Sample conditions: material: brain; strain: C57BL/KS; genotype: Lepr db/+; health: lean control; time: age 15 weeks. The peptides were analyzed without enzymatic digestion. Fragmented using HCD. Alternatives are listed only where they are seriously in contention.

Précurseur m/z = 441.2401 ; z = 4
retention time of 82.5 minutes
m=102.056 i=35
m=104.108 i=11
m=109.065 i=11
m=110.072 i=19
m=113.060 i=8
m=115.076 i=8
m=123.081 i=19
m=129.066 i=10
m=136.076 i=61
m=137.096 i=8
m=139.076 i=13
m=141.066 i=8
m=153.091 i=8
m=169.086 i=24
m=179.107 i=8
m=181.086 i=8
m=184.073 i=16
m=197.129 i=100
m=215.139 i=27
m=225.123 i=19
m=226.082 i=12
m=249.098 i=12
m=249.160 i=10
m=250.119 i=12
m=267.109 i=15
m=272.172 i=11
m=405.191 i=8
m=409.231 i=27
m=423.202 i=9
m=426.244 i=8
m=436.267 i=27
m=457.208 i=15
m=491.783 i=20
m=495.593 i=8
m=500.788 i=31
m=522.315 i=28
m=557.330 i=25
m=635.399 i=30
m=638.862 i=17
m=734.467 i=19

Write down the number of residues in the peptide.
It contains 14 residues.

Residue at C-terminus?
Proline, symbol P.

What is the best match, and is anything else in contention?
ELENYIEHVLLHRP
Chance of being right: 99%

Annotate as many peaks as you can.
a1 at 102.056; immonium H at 110.072; immonium Y at 136.076; a2 at 215.139; b2-H2O at 225.123; EH-H2O internal at 249.098; EH internal at 267.109; y2 at 272.172; y3 at 409.231; y10+++ at 426.244; y7++ at 436.267; y8-H2O++ at 491.783; y8++ at 500.788; y4 at 522.315; y9++ at 557.330; y5 at 635.399; y10++ at 638.862; y6 at 734.467

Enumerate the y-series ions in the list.
y2, y3, y4, y5, y6, y7, y8, y9 and y10.

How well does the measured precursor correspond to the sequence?
The theoretical m/z is 441.2375, which gives an error of +5.9 ppm.

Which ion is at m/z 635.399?
m/z 635.399 is assigned as y5, that is, the last 5 residues (LLHRP), charge 1+.